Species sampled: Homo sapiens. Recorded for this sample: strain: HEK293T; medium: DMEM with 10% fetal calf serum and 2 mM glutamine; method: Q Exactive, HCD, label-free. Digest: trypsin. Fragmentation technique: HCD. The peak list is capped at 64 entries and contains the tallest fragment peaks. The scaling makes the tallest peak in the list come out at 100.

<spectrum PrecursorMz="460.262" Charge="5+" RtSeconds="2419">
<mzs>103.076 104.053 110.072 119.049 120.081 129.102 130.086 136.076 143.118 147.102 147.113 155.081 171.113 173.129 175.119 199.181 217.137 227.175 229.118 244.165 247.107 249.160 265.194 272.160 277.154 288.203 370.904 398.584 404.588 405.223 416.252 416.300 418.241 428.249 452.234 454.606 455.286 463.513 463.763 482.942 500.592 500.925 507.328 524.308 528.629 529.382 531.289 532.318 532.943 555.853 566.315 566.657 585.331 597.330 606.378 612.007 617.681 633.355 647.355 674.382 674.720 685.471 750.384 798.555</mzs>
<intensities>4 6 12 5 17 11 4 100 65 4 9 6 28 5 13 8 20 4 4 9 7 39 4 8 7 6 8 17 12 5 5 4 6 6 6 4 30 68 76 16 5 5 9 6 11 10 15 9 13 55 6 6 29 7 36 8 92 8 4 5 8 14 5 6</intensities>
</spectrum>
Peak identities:
y1	175.119
y11(2+)	597.330
y13(3+)	482.942
y14(3+)	528.629
y16(3+)	585.331
y17(3+)	617.681
y19(3+)	674.382
b2	277.154
a2	249.160
internal PGLH	405.223
M immonium	104.053
H immonium	110.072
Y immonium	136.076
y19(3+) M+1	674.720
Potential peptides:
* YLGLPGLHPRPPPAAMALNRR: 0.90
Modified residues: none
Formula: C104H169N33O24S
Protein: APC membrane recruitment protein 1 (AMER1, Q5JTC6)
Location: 872-892
Protein's organism: Homo sapiens
Measured neutral mass: 2296.274 Da